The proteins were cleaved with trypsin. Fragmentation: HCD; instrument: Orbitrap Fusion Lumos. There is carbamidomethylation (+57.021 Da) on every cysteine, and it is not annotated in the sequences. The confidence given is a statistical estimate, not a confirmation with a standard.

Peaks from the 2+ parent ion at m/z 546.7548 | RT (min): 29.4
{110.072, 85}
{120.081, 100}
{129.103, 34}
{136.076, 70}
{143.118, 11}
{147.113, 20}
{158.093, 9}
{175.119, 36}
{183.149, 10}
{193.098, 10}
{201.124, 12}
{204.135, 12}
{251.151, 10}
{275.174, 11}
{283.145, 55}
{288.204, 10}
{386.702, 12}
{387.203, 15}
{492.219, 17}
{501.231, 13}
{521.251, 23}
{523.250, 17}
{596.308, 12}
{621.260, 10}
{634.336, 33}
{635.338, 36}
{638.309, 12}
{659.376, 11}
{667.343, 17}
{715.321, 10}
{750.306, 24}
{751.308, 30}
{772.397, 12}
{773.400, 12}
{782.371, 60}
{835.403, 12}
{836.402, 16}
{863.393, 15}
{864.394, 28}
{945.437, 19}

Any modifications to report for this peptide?
No reportable modification.

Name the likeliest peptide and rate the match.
{"FYDASSFAGK": "99%"}

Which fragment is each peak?
120.08 -> Imm-F | 129.10 -> y1-H2O | 136.08 -> Imm-Y | 147.11 -> y1 | 204.14 -> y2 | 275.17 -> y3 | 283.15 -> a2 | 596.31 -> y6 | 667.34 -> y7 | 782.37 -> y8 | 945.44 -> y9
Looks chimeric with: RYGDEELHLCVSR/3 at m/z 545.26, with 175.12 -> y1 | 492.22 -> b4 | 521.25 -> y4 | 634.34 -> y5 | 750.31 -> b6 | 863.39 -> b7